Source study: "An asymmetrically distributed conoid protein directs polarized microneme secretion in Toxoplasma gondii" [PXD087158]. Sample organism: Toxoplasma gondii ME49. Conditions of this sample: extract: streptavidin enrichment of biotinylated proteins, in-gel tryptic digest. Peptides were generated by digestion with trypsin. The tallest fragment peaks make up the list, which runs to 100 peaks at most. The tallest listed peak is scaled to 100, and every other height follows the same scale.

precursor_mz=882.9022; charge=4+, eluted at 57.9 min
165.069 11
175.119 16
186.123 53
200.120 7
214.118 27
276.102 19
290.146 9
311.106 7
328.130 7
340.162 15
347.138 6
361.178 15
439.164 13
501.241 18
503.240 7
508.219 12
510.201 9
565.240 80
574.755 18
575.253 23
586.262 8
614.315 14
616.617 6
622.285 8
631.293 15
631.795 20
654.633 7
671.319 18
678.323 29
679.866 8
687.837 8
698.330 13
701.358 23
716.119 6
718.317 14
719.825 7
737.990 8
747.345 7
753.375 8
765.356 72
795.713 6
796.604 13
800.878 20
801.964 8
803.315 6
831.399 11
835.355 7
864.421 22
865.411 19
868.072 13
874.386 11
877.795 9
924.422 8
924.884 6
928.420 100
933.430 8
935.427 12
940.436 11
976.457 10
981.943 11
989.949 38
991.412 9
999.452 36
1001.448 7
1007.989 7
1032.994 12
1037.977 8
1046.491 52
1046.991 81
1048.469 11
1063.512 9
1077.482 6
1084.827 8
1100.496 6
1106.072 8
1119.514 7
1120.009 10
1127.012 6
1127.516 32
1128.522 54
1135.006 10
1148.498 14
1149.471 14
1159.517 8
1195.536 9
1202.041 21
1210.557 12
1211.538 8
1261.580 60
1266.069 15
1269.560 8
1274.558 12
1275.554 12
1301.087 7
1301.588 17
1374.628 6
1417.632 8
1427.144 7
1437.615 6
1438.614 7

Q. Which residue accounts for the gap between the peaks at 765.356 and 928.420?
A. gap=163.064; residue=tyrosine (Y); residue mass=163.063

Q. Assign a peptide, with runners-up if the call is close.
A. NVSSEVHEHEIPGGQYTNLYM[+15.9949]QAYSLGM[+15.9949]ADR
Est. probability: 0.99

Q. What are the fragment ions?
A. 175.119 y1, 186.123 a2, 214.118 b2, 276.102 int M[+15.9949]Q, 290.146 y2, 311.106 int YM[+15.9949], 340.162 int PGGQ, 347.138 int M[+15.9949]QA, 439.164 int YM[+15.9949]Q, 501.241 y5-CH4SO, 503.240 int VHEH, 508.219 y4, 510.201 int YM[+15.9949]QA, 565.240 y5, 574.755 b10(2+), 575.253 b10(2+) isotope, 622.285 b17(3+), 631.293 b11(2+), 631.795 b11(2+) isotope, 678.323 y6, 701.358 y7-CH4SO, 747.345 y7-H2O, 765.356 y7, 800.878 b15(2+), 864.421 y8-CH4SO, 874.386 y15-H2O(2+), 924.422 b17-NH3(2+), 928.420 y8, 989.949 b18(2+), 999.452 y9, 1001.448 b9-H2O, 1037.977 b19-NH3(2+), 1046.491 b19(2+), 1046.991 b19(2+) isotope, 1048.469 y18-H2O(2+), 1063.512 y10-CH4SO, 1119.514 b20-NH3(2+), 1120.009 b20-NH3(2+) isotope, 1127.516 y10, 1148.498 b10, 1210.557 y11-CH4SO, 1261.580 b11, 1274.558 y11, 1275.554 y11 isotope, 1301.087 b23(2+), 1301.588 b23(2+) isotope, 1417.632 b25-NH3(2+), 1437.615 y12, 1438.614 y12 isotope

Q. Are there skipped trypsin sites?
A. No missed sites.

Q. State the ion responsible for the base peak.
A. m/z 928.420 represents y8, namely the last 8 residues (YSLGMADR), charge 1+.